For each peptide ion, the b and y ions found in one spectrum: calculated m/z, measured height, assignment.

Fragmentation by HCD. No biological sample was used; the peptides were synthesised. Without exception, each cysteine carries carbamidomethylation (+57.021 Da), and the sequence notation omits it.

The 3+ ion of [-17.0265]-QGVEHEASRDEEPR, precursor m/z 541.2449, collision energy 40
272.172 = 100 y2
544.752 = 40 y9++
613.281 = 29 y10++
480.231 = 25 y8++
175.119 = 18 y1
677.803 = 13 y11++
530.257 = 11 y4
534.231 = 10 b5
611.260 = 9 b11++
645.284 = 9 y5
663.273 = 8 b6
675.781 = 7 b12++
401.214 = 6 y3
444.712 = 5 y7++
546.739 = 5 b10++
169.061 = 4 b2
268.129 = 3 b3
489.225 = 3 b9++
734.310 = 3 b7
397.172 = 2 b4

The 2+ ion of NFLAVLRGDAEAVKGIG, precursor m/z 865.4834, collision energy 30
771.425 = 100 b15++
1356.727 = 95 b13
374.240 = 57 y4
1257.659 = 42 b12
827.967 = 37 b16++
1186.621 = 27 b11
375.203 = 24 b3
262.119 = 20 b2
593.814 = 20 b11++
986.542 = 16 b9
629.333 = 13 b12++
446.240 = 11 b4
473.308 = 9 y5
1355.764 = 9 y14
1468.848 = 7 y15
1057.579 = 5 b10

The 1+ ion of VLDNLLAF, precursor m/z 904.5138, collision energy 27
555.314 = 100 b5
668.398 = 45 b6
442.230 = 35 b4
739.435 = 29 b7
213.160 = 5 b2
328.187 = 5 b3
463.292 = 3 y4
350.207 = 2 y3

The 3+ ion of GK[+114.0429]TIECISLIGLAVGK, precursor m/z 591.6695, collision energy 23
544.345 = 100 y6
657.429 = 70 y7
857.545 = 55 y9
770.513 = 24 y8
803.372 = 23 b6
1116.572 = 21 b9
558.790 = 20 b9++
916.456 = 18 b7
1003.488 = 14 b8
458.731 = 13 b7++
487.324 = 13 y5
204.134 = 12 y2
329.218 = 12 y7++
615.332 = 12 b10++
374.240 = 10 y4
402.189 = 10 b6++
514.298 = 9 b4
643.341 = 8 b5
300.167 = 7 b2
429.276 = 7 y9++
147.113 = 6 y1
303.203 = 6 y3
385.760 = 6 y8++
643.842 = 6 b11++
735.903 = 6 b13++
970.630 = 6 y10
565.834 = 5 y11++
737.421 = 5 y14++